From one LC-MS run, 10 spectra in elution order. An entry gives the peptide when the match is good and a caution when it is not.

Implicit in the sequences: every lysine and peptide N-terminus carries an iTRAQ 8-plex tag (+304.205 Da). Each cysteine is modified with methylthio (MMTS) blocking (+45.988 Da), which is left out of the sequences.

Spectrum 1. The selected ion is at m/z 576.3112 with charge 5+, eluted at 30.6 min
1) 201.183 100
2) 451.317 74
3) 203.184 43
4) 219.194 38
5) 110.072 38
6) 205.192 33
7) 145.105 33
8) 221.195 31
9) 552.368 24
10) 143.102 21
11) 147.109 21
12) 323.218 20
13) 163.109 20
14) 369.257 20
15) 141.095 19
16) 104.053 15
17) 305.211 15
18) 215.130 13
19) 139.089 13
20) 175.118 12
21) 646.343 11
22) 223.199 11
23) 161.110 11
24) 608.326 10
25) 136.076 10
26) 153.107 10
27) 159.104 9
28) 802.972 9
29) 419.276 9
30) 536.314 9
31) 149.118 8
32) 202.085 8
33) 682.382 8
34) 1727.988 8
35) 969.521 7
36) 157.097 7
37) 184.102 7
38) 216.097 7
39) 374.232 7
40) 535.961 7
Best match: KPDREEIQMSNMGSNTK, probability 0.90
Neutral mass: 2876.520 Da
Order not shown by the fragments: P2-E6, I7-Q8, M9-S10, M12-N15
What each peak is: 104.053 [M immonium]; 305.211 [tag ion]; 369.257 [b1 2+]; 451.317 [y1]; 552.368 [y2]; 608.326 [b10 3+]; 646.343 [b11 3+]; 682.382 [b6 2+]; 802.972 [b8 2+]

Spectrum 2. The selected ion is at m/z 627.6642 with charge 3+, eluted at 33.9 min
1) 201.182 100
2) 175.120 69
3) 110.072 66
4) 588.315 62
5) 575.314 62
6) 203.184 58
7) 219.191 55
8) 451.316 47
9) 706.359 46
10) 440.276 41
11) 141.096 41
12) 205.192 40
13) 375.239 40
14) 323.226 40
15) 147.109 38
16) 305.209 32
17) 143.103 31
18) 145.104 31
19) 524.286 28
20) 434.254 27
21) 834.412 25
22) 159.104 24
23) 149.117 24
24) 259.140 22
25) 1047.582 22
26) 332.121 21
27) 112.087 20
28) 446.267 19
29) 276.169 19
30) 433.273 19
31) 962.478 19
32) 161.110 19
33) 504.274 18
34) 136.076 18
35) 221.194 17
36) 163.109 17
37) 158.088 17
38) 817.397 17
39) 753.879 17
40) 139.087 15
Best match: ERESLQQMAEVTR, probability 0.99
Neutral mass: 1879.971 Da
Order not shown by the fragments: R2-L5
What each peak is: 112.087 [R-NH3 immonium]; 175.120 [y1]; 259.140 [y2-NH3]; 276.169 [y2]; 375.239 [y3]; 434.254 [b1]; 504.274 [y4]; 524.286 [b6 2+]; 575.314 [y5]; 588.315 [b7 2+]; 706.359 [y6]; 753.879 [b10 2+]; 817.397 [y7-NH3]; 834.412 [y7]; 962.478 [y8]; 1047.582 [b6]

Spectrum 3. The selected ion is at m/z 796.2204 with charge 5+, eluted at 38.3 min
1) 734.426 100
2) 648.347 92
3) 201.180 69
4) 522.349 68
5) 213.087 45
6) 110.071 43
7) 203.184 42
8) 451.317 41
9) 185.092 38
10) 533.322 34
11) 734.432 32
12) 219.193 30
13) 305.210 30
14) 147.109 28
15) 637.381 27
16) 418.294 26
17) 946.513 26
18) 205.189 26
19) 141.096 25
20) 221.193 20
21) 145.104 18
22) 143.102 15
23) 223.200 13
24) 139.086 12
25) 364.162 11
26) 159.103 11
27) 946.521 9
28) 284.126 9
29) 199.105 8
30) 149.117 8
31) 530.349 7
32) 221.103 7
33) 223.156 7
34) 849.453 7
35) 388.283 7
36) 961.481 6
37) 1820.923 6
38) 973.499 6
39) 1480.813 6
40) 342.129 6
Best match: IDDPTDSKPEDWDKPEHIPDPDAK, probability 0.99
Neutral mass: 3976.066 Da
Order not shown by the fragments: P4-D6, S7-K8, P9-H17
What each peak is: 110.071 [H immonium]; 185.092 [internal DP-CO]; 199.105 [internal PT]; 213.087 [internal DP]; 305.210 [tag ion]; 342.129 [internal PED]; 364.162 [internal PEH]; 418.294 [b1]; 451.317 [y1]; 522.349 [y2]; 533.322 [b2]; 637.381 [y3]; 648.347 [b3]; 734.432 [y4]; 849.453 [y5]; 946.513 [y6]; 961.481 [b6]; 973.499 [b17 3+]; 1480.813 [b8]

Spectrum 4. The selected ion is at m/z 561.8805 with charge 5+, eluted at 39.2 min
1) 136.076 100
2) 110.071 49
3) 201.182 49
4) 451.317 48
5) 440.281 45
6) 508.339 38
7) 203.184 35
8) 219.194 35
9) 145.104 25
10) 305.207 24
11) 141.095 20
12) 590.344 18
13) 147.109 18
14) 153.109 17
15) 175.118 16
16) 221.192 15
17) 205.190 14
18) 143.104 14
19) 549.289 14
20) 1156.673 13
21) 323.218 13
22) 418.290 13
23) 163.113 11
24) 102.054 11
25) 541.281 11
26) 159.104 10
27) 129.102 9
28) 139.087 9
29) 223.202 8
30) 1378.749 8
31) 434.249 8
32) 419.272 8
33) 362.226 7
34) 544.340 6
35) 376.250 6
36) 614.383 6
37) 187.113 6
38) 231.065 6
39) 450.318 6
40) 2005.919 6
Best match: EDTEEHHLRDYFEEYGK, probability 0.80 / EDTEEHHLRDYFEQYGK selected as M+1, probability 0.10
Neutral mass: 2804.366 Da
What each peak is, taking the likeliest candidate: 102.054 [E immonium]; 110.071 [H immonium]; 136.076 [Y immonium]; 434.249 [b1]; 451.317 [y1]; 508.339 [y2]; 549.289 [b2]; 2005.919 [b13]

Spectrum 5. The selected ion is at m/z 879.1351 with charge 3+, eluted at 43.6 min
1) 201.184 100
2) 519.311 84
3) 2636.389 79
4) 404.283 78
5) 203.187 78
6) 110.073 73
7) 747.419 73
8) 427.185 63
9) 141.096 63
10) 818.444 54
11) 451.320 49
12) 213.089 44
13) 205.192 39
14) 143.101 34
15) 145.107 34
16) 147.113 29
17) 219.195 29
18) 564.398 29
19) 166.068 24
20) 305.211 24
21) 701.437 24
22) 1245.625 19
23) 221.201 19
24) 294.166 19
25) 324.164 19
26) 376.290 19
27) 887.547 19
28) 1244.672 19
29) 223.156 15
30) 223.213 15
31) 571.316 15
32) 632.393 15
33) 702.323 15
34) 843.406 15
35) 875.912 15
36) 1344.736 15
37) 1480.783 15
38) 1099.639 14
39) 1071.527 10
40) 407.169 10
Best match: VDINAPDVDVHGPDWHLK, probability 0.90
Neutral mass: 2634.383 Da
Order not shown by the fragments: N4-G12, P13-D14, W15-H16
What each peak is: 110.073 [H immonium]; 376.290 [a1]; 404.283 [b1]; 407.169 [internal HGPD]; 427.185 [internal PDVD]; 451.320 [y1]; 519.311 [b2]; 564.398 [y2]; 632.393 [b3]; 887.547 [y4]; 1099.639 [y6]

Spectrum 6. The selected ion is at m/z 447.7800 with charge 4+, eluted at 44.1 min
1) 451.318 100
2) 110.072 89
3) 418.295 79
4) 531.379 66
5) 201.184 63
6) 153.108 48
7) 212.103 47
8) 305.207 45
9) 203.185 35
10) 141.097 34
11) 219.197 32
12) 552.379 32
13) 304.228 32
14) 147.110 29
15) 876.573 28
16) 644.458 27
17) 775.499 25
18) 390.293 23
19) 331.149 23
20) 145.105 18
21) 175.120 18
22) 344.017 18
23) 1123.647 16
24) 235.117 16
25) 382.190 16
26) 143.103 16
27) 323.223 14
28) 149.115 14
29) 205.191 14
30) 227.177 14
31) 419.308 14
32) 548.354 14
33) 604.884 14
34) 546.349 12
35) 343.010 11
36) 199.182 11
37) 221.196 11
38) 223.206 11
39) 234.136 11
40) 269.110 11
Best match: LLLMHPNLTK, probability 0.99
Neutral mass: 1787.091 Da
Order not shown by the fragments: H5-N7, L8-T9
What each peak is: 110.072 [H immonium]; 382.190 [internal LMH]; 390.293 [a1]; 418.295 [b1]; 451.318 [y1]; 531.379 [b2]; 644.458 [b3]; 775.499 [b4]; 1123.647 [b7]

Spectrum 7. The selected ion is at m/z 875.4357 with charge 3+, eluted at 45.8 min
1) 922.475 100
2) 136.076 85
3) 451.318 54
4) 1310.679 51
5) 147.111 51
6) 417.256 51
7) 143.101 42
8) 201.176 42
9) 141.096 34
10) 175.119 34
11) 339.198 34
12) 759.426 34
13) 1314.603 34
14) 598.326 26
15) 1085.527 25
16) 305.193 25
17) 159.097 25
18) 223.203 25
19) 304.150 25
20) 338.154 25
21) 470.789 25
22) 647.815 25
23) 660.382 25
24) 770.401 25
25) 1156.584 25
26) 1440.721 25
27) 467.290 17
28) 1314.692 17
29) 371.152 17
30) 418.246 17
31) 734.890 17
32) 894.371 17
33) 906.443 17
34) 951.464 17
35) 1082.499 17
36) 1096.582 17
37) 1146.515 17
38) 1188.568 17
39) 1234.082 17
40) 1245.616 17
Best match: SREYQLNDSAAYYLNDLER, probability 0.90
Neutral mass: 2623.285 Da
Order not shown by the fragments: S1-E3, Y4-N7, S9-A10, Y13-D16, L17-E18
What each peak is: 136.076 [Y immonium]; 175.119 [y1]; 339.198 [b3 2+]; 417.256 [y3]; 598.326 [b7 2+]; 734.890 [b10 2+]; 770.401 [b11 2+]; 922.475 [y7]; 1085.527 [y8]; 1156.584 [y9]; 1310.679 [b8]

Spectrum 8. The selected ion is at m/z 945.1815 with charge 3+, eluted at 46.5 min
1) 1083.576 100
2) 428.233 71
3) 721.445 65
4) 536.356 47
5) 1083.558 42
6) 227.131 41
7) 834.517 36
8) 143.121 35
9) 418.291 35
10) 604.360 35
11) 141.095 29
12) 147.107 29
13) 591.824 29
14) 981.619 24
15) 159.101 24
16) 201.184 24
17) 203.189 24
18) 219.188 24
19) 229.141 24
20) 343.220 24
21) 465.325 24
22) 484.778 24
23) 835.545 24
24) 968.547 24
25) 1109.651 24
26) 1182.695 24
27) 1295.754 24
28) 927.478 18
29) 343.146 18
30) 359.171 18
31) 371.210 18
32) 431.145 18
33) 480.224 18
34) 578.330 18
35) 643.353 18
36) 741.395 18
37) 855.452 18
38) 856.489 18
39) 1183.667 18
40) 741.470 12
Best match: LGEHNIEVLEGNEQFINAAK, probability 0.90
Neutral mass: 2832.523 Da
Order not shown by the fragments: G2-E3, E7-K20
What each peak is: 371.210 [b4 2+]; 418.291 [b1]; 428.233 [b5 2+]; 484.778 [b6 2+]; 604.360 [b3]; 855.452 [b5]; 968.547 [b6]

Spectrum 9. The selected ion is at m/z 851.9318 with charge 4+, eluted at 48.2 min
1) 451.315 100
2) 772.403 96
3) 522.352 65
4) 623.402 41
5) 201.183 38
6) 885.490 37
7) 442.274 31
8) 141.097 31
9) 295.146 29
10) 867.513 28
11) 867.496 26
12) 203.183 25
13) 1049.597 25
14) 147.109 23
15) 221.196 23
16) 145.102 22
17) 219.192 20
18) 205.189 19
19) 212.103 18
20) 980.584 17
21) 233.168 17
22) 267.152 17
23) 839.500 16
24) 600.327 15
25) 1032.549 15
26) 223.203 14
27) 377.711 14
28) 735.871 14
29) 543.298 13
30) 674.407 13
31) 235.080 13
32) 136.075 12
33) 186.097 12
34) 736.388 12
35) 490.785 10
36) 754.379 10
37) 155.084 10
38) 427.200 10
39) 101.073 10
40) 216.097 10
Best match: HTGPGILSM(+15.99)ANAGPNTNGSQFFICTAK, probability 0.90
Neutral mass: 3403.698 Da
Order not shown by the fragments: T2-G5, S8-F21
What each peak is: 212.103 [internal PN]; 216.097 [internal NT]; 295.146 [internal FF]; 377.711 [b5 2+]; 442.274 [b1]; 451.315 [y1]; 522.352 [y2]; 623.402 [y3]; 754.379 [y4-H2O]; 772.403 [y4]; 839.500 [a6]; 867.496 [b6]; 885.490 [y5]; 980.584 [b7]; 1032.549 [y6]; 1049.597 [b8-H2O]

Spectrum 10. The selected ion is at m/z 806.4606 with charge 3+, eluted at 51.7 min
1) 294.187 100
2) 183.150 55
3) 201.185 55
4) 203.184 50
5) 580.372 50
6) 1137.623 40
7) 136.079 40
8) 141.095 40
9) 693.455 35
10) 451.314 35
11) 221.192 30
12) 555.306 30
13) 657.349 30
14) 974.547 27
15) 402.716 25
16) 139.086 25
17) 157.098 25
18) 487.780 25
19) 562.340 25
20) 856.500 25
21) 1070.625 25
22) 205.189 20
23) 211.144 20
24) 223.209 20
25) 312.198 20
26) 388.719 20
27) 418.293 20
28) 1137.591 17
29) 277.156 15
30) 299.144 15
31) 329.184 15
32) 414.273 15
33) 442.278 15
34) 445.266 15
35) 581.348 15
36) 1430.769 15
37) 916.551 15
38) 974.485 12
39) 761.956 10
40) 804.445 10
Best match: HSQFIGYPITLYLEK, probability 0.65 / HSQFLGYPITLYLEK, probability 0.35
Neutral mass: 2416.360 Da
What each peak is, taking the likeliest candidate: 329.184 [b3 2+]; 402.716 [b4 2+]; 414.273 [a1]; 442.278 [b1]; 451.314 [y1]; 487.780 [b6 2+]; 562.340 [y2-H2O]; 580.372 [y2]; 657.349 [b3]; 693.455 [y3]; 804.445 [b4]; 856.500 [y4]; 974.547 [b6]; 1070.625 [y6]; 1137.591 [b7]; 1430.769 [b10-H2O]

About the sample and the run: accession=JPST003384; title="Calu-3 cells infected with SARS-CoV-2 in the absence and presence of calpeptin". Organism of origin: Homo sapiens. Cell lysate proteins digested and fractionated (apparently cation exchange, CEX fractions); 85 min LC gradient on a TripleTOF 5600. Sample details: strain: Calu-3; material: cells. Digested with trypsin. Measured on TripleTOF 5600.